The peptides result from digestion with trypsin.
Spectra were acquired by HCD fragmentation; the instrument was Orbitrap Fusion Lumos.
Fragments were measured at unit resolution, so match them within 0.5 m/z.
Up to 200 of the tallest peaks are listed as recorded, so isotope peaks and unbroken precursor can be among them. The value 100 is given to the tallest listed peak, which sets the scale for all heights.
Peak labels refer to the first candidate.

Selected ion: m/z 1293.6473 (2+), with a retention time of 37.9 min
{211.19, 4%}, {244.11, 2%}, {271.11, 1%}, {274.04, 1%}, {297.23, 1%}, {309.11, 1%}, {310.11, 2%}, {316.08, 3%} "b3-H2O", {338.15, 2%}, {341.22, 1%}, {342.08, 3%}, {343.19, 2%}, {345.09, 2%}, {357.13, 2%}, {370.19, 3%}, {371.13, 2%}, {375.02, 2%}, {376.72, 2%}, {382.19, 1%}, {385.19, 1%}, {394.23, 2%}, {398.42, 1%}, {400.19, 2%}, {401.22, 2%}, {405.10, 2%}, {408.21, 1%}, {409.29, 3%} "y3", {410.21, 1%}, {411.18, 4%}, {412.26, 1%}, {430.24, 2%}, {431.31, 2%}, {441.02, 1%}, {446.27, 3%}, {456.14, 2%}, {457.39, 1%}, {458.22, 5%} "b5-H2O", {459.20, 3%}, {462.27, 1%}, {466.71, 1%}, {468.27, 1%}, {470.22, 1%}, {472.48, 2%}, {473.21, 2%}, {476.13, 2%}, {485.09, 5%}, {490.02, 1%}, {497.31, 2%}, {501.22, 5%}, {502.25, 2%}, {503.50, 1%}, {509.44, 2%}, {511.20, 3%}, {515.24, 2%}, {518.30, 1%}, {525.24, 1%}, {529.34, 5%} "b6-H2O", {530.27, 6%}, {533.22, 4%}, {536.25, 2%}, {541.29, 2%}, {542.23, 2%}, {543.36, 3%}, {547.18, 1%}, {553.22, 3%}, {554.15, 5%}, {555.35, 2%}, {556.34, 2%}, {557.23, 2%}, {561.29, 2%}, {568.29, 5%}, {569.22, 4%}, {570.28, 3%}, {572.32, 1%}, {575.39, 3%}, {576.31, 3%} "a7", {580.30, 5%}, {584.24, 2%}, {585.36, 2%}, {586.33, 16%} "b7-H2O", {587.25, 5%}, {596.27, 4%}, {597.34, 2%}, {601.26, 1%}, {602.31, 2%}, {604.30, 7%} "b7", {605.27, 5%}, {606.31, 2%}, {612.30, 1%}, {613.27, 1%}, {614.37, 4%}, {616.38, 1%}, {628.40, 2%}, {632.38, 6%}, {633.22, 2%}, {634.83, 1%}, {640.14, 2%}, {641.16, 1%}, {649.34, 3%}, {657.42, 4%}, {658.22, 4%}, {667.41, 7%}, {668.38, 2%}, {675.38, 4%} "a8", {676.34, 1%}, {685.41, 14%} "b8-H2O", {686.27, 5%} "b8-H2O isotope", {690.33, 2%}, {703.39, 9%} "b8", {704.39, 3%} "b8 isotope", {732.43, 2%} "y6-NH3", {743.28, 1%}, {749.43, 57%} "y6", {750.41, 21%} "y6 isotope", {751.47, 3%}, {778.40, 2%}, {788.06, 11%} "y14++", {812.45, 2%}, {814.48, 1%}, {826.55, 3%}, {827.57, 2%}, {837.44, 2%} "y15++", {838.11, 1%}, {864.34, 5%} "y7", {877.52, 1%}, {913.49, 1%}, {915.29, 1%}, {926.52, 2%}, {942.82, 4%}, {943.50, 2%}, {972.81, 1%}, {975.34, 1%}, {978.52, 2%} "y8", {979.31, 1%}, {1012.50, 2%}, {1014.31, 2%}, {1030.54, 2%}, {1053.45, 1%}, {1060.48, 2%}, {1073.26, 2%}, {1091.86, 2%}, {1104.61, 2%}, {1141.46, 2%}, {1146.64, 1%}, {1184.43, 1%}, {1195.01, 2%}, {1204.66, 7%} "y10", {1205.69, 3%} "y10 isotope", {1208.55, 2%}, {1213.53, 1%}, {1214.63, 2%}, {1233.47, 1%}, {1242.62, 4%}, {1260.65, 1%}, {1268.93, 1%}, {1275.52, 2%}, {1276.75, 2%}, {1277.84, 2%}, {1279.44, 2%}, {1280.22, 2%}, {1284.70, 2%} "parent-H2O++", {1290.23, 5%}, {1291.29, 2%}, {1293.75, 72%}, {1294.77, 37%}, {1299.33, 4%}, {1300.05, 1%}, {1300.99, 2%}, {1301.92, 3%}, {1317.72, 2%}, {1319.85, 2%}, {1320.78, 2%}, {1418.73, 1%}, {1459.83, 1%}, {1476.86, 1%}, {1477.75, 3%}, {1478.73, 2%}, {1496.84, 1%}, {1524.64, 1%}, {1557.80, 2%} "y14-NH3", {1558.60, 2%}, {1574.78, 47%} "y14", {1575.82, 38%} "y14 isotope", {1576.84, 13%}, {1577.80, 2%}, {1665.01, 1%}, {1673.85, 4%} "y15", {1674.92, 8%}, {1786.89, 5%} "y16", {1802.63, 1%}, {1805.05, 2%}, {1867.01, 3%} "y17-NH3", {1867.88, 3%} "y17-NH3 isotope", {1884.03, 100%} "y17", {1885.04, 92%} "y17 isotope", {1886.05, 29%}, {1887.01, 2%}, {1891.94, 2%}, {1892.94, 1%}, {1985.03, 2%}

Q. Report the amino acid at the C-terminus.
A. The residue is arginine (R).

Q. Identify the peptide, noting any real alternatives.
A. TTMAAAGVPIVPGTDIINDPNEAYR (0.99)

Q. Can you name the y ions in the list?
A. y3, y6, y7, y8, y10, y14, y15, y16 and y17.